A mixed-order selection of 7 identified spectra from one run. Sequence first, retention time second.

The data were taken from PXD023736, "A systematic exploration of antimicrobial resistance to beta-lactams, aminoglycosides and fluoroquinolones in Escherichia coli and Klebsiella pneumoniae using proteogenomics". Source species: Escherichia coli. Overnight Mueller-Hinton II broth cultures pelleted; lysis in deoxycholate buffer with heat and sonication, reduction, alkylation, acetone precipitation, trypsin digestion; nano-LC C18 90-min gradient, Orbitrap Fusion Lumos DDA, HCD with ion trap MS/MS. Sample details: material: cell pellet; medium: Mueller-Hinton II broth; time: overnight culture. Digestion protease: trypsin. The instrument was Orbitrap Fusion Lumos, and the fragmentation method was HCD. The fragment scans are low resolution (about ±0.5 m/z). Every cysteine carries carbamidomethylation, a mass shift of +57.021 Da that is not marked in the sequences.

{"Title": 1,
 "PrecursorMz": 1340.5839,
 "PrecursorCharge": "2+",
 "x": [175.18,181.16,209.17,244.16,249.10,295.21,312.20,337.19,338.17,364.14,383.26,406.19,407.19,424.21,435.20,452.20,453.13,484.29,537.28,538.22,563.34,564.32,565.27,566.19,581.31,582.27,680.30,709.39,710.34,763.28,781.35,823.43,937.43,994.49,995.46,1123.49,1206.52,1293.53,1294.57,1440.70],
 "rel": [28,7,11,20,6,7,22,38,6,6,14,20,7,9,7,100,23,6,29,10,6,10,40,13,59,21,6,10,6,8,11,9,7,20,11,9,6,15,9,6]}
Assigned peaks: 175.18 y1 +R, 312.20 y2 +H, 383.26 y3 +A, 484.29 y4 +T, 581.31 y5 +P, 709.39 y6 +Q, 823.43 y7 +N, 937.43 y8 +N, 994.49 y9 +G, 1123.49 y10 +E, 209.17 b2 +[-17.0265]-QP, 337.19 b3 +Q, 452.20 b4 +D, 565.27 b5 +I, 680.30 b6 +D, 781.35 b7 +T, 295.21 y2-NH3, 563.34 y5-H2O, 564.32 y5-NH3, 435.20 b4-NH3, 763.28 b7-H2O, 181.16 a2, 424.21 a4, 537.28 a5, 453.13 b4 isotope, 566.19 b5 isotope, 582.27 y5 isotope, 995.46 y9 isotope
Proposed peptide: [-17.0265]-QPQDIDTM[+15.9949]FTFSM[+15.9949]EGNNQPTAHR - strong
RT (min): 48.4

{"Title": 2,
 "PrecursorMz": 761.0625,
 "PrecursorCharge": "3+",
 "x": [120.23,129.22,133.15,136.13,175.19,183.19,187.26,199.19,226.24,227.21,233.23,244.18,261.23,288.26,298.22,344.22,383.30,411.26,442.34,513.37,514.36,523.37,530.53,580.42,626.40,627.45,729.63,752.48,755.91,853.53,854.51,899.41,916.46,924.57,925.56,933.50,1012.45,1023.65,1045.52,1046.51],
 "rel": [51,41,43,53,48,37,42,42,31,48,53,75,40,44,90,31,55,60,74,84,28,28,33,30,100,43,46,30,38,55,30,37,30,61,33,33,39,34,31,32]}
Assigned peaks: 175.19 y1 +R, 288.26 y2 +L, 442.34 y4 +GP, 513.37 y5 +A, 626.40 y6 +L, 853.53 y8 +NI, 924.57 y9 +A, 1023.65 y10 +V, 244.18 b2 +DQ, 580.42 b10²⁺, 514.36 y5 isotope, 627.45 y6 isotope, 854.51 y8 isotope, 925.56 y9 isotope
Proposed peptide: DQPEEM[+15.9949]KADVVVANILAGPLR - strong
RT (min): 63.2

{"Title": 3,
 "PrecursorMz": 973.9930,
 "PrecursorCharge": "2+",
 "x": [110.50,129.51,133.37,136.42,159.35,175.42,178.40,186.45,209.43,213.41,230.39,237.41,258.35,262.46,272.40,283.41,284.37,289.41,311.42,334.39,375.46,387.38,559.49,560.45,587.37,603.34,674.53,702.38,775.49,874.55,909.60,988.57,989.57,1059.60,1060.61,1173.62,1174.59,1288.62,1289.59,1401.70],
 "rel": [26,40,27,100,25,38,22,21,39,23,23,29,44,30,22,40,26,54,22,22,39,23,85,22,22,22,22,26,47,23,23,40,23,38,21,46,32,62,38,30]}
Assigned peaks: 175.42 y1 +R, 262.46 y2 +S, 375.46 y3 +L, 559.49 y5 +AI, 674.53 y6 +D, 775.49 y7 +T, 874.55 y8 +V, 988.57 y9 +N, 1059.60 y10 +A, 1173.62 y11 +N, 587.37 y11²⁺, 1288.62 y12 +D, 1401.70 y13 +L, 159.35 b2 +TG, 258.35 b3 +V, 230.39 a3, 560.45 y5 isotope, 989.57 y9 isotope, 1060.61 y10 isotope, 1174.59 y11 isotope, 1289.59 y12 isotope
Proposed peptide: TGVCQLDNANVTDAILSR - strong
RT (min): 49.3

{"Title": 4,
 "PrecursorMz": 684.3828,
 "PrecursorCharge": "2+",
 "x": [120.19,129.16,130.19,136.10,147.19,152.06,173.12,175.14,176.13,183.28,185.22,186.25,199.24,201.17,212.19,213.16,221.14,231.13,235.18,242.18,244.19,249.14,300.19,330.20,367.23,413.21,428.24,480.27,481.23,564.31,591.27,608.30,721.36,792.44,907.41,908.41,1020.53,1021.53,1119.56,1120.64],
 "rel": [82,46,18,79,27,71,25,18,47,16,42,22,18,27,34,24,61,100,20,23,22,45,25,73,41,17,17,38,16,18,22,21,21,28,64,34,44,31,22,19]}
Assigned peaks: 147.19 y1 +K, 367.23 y3 +GY, 480.27 y4 +L, 608.30 y5 +Q, 721.36 y6 +L, 792.44 y7 +A, 907.41 y8 +D, 1020.53 y9 +L, 1119.56 y10 +V, 249.14 b2 +FT, 129.16 y1-H2O, 591.27 y5-NH3, 231.13 b2-H2O, 330.20 b3-H2O, 221.14 a2, 136.10 Y immonium, 481.23 y4 isotope, 908.41 y8 isotope, 1021.53 y9 isotope, 1120.64 y10 isotope
Proposed peptide: FTVLDALQLGYK - very strong
RT (min): 68.5

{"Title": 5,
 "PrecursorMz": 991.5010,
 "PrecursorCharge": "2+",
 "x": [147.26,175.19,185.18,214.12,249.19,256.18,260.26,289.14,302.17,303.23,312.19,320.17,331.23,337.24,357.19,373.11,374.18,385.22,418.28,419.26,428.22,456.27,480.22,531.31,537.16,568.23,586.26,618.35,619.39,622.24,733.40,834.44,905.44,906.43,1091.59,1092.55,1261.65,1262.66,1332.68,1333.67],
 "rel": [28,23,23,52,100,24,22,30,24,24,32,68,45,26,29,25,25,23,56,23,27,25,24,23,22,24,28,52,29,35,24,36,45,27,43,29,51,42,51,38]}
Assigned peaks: 147.26 y1 +K, 260.26 y2 +I, 331.23 y3 +A, 418.28 y4 +S, 531.31 y5 +L, 618.35 y6 +S, 733.40 y7 +D, 834.44 y8 +T, 905.44 y9 +A, 1091.59 y11 +SV, 1261.65 y13 +GL, 1332.68 y14 +A, 249.19 b2 +TM[+15.9949], 320.17 b3 +A, 480.22 b4 +C, 537.16 b5 +G, 302.17 b3-H2O, 622.24 a6, 906.43 y9 isotope, 1092.55 y11 isotope, 1262.66 y13 isotope, 1333.67 y14 isotope
Proposed peptide: TM[+15.9949]ACGIAGLSVATDSLSAIK - very strong
RT (min): 56.3

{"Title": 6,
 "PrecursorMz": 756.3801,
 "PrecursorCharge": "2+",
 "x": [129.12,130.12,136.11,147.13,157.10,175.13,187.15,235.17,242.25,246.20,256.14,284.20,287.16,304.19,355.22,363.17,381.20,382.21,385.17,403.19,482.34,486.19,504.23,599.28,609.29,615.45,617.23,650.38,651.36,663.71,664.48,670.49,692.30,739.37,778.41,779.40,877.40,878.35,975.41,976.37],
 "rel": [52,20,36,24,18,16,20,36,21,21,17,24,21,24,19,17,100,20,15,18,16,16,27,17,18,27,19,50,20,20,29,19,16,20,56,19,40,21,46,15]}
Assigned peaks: 147.13 y1 +K, 284.20 y2 +H, 381.20 y3 +P, 482.34 y4 +T, 650.38 y6 +PA, 778.41 y8 +GA, 877.40 y9 +V, 670.49 y13²⁺, 129.12 y1-H2O, 363.17 y3-H2O, 256.14 b3-H2O, 403.19 b4-H2O, 504.23 b5-H2O, 617.23 b6-H2O, 246.20 a3, 382.21 y3 isotope, 651.36 y6 isotope, 779.40 y8 isotope, 878.35 y9 isotope
Proposed peptide: DGTM[+15.9949]TLVGAPATPHK - very strong
RT (min): 17.9

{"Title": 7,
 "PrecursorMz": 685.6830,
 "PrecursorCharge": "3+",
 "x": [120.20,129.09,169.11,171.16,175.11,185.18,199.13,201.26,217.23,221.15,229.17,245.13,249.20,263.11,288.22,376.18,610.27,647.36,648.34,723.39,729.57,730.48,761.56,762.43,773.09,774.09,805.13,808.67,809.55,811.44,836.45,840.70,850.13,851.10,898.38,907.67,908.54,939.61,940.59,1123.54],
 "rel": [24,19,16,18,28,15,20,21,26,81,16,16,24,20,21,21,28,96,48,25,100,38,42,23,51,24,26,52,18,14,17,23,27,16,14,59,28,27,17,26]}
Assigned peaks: 175.11 y1 +R, 647.36 y5, 761.56 y12²⁺, 805.13 y13²⁺ +S, 840.70 y14²⁺ +A, 229.17 b2 +ID, 376.18 b3 +M[+15.9949], 201.26 a2, 120.20 F immonium, 648.34 y5 isotope
Proposed peptide: IDM[+15.9949]ASPFIVM[+15.9949]RDPVLYR - very strong
RT (min): 46.9